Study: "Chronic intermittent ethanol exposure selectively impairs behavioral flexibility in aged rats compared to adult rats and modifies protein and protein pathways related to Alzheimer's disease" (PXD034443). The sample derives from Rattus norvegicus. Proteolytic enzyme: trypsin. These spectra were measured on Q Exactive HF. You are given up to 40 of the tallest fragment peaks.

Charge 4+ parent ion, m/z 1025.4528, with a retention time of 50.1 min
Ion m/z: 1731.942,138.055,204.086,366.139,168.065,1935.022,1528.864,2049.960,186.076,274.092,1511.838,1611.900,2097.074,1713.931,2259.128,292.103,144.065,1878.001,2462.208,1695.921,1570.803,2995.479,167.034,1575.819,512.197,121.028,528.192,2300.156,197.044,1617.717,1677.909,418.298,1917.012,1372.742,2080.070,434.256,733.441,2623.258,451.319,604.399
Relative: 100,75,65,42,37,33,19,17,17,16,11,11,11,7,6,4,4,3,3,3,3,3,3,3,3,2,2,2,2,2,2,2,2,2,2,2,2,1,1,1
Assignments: y1 451.32, b1 418.30, b3 604.40, b4 733.44, HexNAc fragment oxonium 138.06, HexNAc fragment oxonium 144.07, HexNAc-2H2O oxonium 168.07, HexNAc-H2O oxonium 186.08, HexNAc oxonium 204.09, NeuAc-H2O oxonium 274.09, NeuAc oxonium 292.10, HexHexNAc oxonium 366.14, Hex2HexNAc oxonium 528.19, Y0 1528.86, Y1 1731.94, Y2 1935.02, Y3 2097.07, Y4 2259.13
Best hit: (+304.21)-LSVEC(+57.02)ANK(+304.21), glycosylated (about 2570 Da of glycan, composition uncertain)
Estimated probability: 0.90